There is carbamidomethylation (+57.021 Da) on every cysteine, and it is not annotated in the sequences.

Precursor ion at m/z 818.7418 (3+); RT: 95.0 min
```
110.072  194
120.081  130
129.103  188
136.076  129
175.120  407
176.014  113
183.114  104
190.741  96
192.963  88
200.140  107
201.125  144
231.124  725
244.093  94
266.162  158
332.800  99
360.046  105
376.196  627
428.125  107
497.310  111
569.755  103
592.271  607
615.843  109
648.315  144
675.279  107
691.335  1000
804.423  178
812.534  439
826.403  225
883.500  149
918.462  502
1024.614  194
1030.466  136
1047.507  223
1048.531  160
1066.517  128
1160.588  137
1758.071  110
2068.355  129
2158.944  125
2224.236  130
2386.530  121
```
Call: KHPSAVTACNLDLENLVTDSNR (confidence 0.90)
Elemental formula: C101H168N32O37S
Calculated mass: 2453.1969 Da
Mass error: +2.7 ppm
Matched intensity: 52%
Bond coverage: 10 of 21
Source protein: Coatomer subunit gamma-1 (COPG1, Q9Y678)
Position in protein: 317-338
Neutral mass: 2453.204 Da
Order not shown by the fragments: K1-H2, P3-N10, L11-D12, T18-D19, S20-N21
Peak assignments: {"691.335": "y6", "376.196": "y3", "592.271": "y5", "918.462": "y8", "175.120": "y1", "1047.507": "y9", "110.072": "H immonium", "804.423": "y7", "266.162": "b2", "201.125": "int(VT)", "1160.588": "y10", "1030.466": "y9-NH3", "1066.517": "b10", "183.114": "int(VT-H2O)", "244.093": "int(EN)"}

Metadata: The sample was taken from Homo sapiens. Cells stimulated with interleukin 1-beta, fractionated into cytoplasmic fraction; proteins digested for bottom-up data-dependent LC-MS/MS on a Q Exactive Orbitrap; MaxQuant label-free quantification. Precursor fragmentation: HCD.